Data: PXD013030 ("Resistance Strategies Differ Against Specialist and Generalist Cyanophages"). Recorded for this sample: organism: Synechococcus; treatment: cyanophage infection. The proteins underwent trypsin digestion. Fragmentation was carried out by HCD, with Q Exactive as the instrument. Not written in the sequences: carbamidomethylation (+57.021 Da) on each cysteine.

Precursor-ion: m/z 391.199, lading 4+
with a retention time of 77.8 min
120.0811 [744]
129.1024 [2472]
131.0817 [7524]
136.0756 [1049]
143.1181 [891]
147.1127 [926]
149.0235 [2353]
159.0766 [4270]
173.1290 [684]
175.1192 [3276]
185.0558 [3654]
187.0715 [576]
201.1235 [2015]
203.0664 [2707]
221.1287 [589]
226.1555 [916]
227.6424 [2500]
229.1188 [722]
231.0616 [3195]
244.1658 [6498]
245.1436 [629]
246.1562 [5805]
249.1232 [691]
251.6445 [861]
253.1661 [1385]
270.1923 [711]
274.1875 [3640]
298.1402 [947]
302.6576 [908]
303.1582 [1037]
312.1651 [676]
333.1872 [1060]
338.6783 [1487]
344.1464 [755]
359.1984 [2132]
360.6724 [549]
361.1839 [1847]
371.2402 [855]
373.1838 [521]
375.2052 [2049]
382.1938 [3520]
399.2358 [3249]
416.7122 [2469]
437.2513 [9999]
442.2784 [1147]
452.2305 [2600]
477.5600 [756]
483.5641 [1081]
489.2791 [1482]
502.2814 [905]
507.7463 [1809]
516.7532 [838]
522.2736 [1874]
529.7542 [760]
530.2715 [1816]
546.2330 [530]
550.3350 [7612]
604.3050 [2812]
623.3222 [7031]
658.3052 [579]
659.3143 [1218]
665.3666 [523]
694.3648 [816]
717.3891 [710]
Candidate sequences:
1. LREMEADLDKDAR, probability 99%
Modified residues: none
Elemental formula: C63H108N20O24S
Explained intensity: 30%
Backbone bonds with an ion: 12 of 12
Observed mass: 1560.767 Da
Stretches of unproven order: none
Labelled peaks: y1 175.1192 | y2 246.1562 | y3 361.1839 | y4 489.2791 | y4^2 245.1436 | y5 604.3050 | y5^2 302.6576 | y6 717.3891 | y6^2 359.1984 | y7^2 416.7122 | y8^2 452.2305 | y9^2 516.7532 | y12^3 483.5641 | b2 270.1923 | b3 399.2358 | b4 530.2715 | b5 659.3143 | y9-H2O^2 507.7463 | b2-NH3 253.1661 | a3 371.2402 | a4 502.2814 | DLD internal 344.1464 | REME internal 546.2330